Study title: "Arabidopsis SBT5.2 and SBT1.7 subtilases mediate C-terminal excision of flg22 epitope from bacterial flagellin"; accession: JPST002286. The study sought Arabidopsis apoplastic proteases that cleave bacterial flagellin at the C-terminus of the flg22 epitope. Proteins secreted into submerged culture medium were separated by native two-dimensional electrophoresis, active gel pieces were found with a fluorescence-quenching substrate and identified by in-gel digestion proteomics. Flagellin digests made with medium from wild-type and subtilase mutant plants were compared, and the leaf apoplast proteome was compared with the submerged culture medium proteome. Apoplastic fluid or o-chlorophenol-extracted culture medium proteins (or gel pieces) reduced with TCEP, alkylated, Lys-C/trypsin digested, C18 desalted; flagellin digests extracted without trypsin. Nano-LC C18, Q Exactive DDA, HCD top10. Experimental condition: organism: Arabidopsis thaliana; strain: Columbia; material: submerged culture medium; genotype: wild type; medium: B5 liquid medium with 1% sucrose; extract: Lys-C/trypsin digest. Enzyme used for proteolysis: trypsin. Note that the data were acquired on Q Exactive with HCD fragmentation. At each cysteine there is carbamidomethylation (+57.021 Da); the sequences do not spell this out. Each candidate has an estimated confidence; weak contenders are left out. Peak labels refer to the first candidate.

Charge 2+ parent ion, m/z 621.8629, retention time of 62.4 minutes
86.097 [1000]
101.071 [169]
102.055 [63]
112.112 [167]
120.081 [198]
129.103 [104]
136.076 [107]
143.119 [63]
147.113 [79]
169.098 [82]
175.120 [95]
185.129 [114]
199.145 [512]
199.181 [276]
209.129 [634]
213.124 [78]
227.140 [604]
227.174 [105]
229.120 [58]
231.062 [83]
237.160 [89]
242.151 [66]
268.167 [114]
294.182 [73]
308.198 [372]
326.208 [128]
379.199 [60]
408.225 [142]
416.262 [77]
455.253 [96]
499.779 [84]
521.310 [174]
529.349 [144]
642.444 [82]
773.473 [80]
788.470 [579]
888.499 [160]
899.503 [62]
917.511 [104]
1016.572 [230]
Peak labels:
86.097  imm L/I
199.181  a2
1016.572  y8
101.071  imm Q
888.499  y7
529.349  y4
227.174  b2
175.120  y1
499.779  y8-18^2
773.473  y6
416.262  y3
Match: ILQDMILQLR - confident, 99%
Precursor error: -4.3 ppm
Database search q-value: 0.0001
Source protein: Protein C2-DOMAIN ABA-RELATED 8 (CAR8, O49303)
Precursor neutral mass: 1241.711 Da